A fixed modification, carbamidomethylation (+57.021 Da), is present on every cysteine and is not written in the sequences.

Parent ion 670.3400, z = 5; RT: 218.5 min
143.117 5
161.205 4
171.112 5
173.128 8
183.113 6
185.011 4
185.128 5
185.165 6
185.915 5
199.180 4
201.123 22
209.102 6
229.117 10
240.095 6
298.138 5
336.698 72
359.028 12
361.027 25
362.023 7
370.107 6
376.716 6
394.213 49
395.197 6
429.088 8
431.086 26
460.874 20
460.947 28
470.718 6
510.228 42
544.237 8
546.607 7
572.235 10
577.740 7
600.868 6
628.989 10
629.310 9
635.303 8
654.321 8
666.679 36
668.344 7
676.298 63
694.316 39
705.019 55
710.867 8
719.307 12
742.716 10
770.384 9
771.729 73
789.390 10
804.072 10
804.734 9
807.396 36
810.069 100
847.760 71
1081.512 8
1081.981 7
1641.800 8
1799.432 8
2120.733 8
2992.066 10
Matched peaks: {"y20 3+": 810.069, "y19 3+": 771.729, "y5 2+": 336.698, "y21 3+": 847.760, "b7-H2O": 676.298, "y17 3+": 705.019, "y6 2+": 394.213, "b5": 510.228, "b7": 694.316, "b8": 807.396, "y16 3+": 666.679, "internal SI": 201.123, "b15 2+": 789.390, "y15 3+": 628.989, "internal LD": 229.117, "y18 3+": 742.716, "y6-NH3": 770.384, "internal SI-CO": 173.128, "internal SI-H2O": 183.113, "b2": 209.102, "b4": 395.197, "internal AV-CO": 143.117, "internal AV": 171.112}
Peptide: HAVSDPSILDSLDLNEDEREVLIN(+0.98)NINRR [70%]; HAVSDPSILDSLDLNEDEREVLINN(+0.98)INRR [15%]; HAVSDPSILDSLDLNEDEREVLINNIN(+0.98)RR [10%]
Protein match: Eukaryotic translation initiation factor 2 subunit 1 (EIF2S1, P05198)
Taxon: Homo sapiens
Precursor neutral mass: 3346.664 Da

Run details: This one is from Homo sapiens. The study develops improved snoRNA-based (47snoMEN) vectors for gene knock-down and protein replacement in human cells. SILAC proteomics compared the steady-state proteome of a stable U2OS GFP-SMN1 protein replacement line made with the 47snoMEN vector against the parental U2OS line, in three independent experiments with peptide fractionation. Protein cleavage by trypsin. Peptide fragmentation: HCD.